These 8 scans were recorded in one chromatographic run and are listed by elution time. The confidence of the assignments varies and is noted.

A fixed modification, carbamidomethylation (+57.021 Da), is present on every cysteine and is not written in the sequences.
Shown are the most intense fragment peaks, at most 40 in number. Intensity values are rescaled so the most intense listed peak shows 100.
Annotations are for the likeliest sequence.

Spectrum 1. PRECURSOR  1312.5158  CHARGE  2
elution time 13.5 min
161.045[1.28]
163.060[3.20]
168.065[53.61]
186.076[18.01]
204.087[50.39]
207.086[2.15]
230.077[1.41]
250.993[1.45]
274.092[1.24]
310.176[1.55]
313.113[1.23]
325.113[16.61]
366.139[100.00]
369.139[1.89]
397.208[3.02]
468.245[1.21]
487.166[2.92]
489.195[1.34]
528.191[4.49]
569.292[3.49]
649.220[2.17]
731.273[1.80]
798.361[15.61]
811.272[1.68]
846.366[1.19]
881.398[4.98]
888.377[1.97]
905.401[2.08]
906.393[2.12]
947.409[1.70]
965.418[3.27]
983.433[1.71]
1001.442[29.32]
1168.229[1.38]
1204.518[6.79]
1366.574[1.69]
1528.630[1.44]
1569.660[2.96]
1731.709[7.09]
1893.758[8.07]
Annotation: 168.065 (HexNAc-2H2O oxonium); 186.076 (HexNAc-H2O oxonium); 204.087 (HexNAc oxonium); 230.077 (b2); 310.176 (y2); 313.113 (b3-H2O); 366.139 (HexHexNAc oxonium); 397.208 (y3); 468.245 (y4); 489.195 (b5); 528.191 (Hex2HexNAc oxonium); 569.292 (y5); 798.361 (Y0); 1001.442 (Y1); 1204.518 (Y2); 1366.574 (Y3); 1528.630 (Y4)
Likeliest peptide: N[Glycan:HexNAc5Hex5]DTASYK
Confidence: 90%
Bonds covered: 4 of 6

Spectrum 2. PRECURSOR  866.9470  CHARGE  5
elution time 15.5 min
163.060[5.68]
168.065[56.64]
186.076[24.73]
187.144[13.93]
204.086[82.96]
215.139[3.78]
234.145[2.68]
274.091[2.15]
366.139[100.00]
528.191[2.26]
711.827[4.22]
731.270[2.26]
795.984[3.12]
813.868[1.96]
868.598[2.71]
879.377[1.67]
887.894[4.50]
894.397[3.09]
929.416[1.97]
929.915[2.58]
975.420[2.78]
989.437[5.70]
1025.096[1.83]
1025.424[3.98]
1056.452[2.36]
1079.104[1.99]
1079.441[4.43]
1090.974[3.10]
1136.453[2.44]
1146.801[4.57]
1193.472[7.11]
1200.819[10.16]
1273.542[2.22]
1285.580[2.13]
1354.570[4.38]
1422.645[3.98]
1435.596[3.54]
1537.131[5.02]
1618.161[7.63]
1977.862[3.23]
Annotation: -
Likeliest peptide: no reliable match

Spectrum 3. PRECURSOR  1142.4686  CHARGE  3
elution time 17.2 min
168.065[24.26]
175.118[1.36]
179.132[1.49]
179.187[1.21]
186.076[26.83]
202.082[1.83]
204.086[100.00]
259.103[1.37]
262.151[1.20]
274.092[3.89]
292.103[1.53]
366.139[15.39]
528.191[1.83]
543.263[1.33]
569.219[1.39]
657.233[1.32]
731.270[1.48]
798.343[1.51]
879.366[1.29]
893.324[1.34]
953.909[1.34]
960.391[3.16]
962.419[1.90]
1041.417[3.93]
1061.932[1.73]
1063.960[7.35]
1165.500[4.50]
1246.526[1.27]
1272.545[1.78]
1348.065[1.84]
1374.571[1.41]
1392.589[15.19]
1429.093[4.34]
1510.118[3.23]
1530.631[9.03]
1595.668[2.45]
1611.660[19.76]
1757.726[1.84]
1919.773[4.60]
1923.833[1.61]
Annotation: 168.065 (HexNAc-2H2O oxonium); 175.118 (y1); 186.076 (HexNAc-H2O oxonium); 202.082 (b2); 204.086 (HexNAc oxonium); 259.103 (b3); 262.151 (y2); 366.139 (HexHexNAc oxonium); 528.191 (Hex2HexNAc oxonium); 543.263 (y5); 798.343 (y8-NH3); 962.419 (Y0++); 1063.960 (Y1++); 1165.500 (Y2++); 1246.526 (Y3++); 1923.833 (Y0)
Likeliest peptide: NSGLYTCQANNSASGHSR plus an N-glycan near 1502 Da; its composition is open
Confidence: 90%

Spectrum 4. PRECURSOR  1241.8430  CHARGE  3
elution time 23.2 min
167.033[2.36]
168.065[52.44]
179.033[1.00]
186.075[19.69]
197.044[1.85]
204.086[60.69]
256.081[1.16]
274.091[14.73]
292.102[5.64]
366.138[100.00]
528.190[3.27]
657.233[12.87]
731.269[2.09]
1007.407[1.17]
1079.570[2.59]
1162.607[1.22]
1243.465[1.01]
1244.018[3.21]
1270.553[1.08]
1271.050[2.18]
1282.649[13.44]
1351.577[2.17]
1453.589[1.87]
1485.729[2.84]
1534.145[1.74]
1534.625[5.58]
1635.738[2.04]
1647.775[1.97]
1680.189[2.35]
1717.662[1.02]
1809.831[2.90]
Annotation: -
Likeliest peptide: no confident match

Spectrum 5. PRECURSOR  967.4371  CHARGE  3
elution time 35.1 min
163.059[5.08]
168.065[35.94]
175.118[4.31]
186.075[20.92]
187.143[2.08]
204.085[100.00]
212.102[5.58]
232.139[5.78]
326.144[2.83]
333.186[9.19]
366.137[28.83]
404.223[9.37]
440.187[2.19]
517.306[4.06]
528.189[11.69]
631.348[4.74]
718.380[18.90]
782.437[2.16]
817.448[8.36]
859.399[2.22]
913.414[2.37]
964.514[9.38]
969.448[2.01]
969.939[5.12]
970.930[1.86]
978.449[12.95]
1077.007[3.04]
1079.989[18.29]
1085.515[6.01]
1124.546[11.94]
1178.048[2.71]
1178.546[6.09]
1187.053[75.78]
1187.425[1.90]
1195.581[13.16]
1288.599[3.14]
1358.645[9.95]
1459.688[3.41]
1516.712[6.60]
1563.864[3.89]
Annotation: 168.065 (HexNAc-2H2O oxonium); 175.118 (y1); 186.075 (HexNAc-H2O oxonium); 187.143 (a2); 204.085 (HexNAc oxonium); 212.102 (internal-PN); 232.139 (y2); 326.144 (internal-PNN); 333.186 (y3); 366.137 (HexHexNAc oxonium); 404.223 (y4); 440.187 (internal-PNNN); 517.306 (y5); 528.189 (Hex2HexNAc oxonium); 631.348 (y6); 718.380 (y7); 817.448 (y8); 859.399 (Y2+++); 913.414 (Y3+++); 964.514 (y9); 969.448 (y18-H2O++); 969.939 (y18-NH3++); 978.449 (y18++); 1085.515 (Y0++); 1124.546 (y10); 1178.546 (y11-NH3); 1187.053 (Y1++); 1195.581 (y11); 1288.599 (Y2++); 1358.645 (y12); 1459.688 (y13); 1516.712 (y14)
Likeliest peptide: ITPNNN[Glycan:HexNAc2Hex2]GTYACFVSNLATGR
Confidence: 90%
Bonds covered: 15 of 19

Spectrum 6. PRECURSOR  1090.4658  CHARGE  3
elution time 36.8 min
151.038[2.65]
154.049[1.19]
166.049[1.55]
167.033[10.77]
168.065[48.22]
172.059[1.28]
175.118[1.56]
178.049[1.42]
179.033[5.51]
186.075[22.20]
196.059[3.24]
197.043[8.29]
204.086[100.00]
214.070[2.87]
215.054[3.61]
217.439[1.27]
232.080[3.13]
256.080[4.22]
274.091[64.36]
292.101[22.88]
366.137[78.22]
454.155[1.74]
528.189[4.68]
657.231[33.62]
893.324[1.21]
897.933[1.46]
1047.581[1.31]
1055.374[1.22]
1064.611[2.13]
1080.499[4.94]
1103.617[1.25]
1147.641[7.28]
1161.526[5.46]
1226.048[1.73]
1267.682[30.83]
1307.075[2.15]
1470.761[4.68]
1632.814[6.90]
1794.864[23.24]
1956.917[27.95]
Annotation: -
Likeliest peptide: unknown

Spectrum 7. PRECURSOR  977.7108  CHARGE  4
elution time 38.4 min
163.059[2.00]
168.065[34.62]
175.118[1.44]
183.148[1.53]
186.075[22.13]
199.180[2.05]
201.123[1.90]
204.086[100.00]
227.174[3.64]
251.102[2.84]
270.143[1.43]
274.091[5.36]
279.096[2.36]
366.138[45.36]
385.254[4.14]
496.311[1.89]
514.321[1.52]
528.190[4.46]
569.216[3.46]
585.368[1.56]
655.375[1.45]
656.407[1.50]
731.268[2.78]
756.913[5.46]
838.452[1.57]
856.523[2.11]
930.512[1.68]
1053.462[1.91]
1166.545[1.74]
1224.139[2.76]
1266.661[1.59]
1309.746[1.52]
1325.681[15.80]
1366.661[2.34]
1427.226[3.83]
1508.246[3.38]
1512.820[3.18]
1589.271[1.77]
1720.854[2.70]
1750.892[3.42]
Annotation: -
Likeliest peptide: unidentified

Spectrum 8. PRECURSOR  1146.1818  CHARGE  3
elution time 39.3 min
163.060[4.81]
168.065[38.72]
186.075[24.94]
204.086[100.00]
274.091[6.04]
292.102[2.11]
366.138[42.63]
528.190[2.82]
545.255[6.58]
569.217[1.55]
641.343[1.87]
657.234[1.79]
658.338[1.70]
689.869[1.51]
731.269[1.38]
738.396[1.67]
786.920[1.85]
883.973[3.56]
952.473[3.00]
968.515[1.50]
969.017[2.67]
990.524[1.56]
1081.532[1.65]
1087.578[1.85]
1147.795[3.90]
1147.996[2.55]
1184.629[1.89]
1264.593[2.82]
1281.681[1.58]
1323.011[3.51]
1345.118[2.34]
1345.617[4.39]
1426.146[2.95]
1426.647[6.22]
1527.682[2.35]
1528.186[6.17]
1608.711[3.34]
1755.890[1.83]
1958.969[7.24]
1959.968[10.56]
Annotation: 168.065 (HexNAc-2H2O oxonium); 186.075 (HexNAc-H2O oxonium); 204.086 (HexNAc oxonium); 274.091 (NeuAc-H2O oxonium); 292.102 (NeuAc oxonium); 366.138 (HexHexNAc oxonium); 528.190 (Hex2HexNAc oxonium); 545.255 (y5); 657.234 (HexHexNAcNeuAc oxonium); 658.338 (y6); 952.473 (y8); 1081.532 (b10-NH3); 1755.890 (Y0); 1958.969 (Y1); 1959.968 (Y1 iso1)
Likeliest peptide: YLGNATAIFFLPDEGK carrying about 1679 Da of N-glycan of unsettled composition, taking the precursor as the M+2 isotope peak
Confidence: 90%

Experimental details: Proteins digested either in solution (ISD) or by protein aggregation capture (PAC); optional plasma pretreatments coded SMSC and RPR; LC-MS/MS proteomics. Proteolysis: trypsin. Fragmentation type: HCD.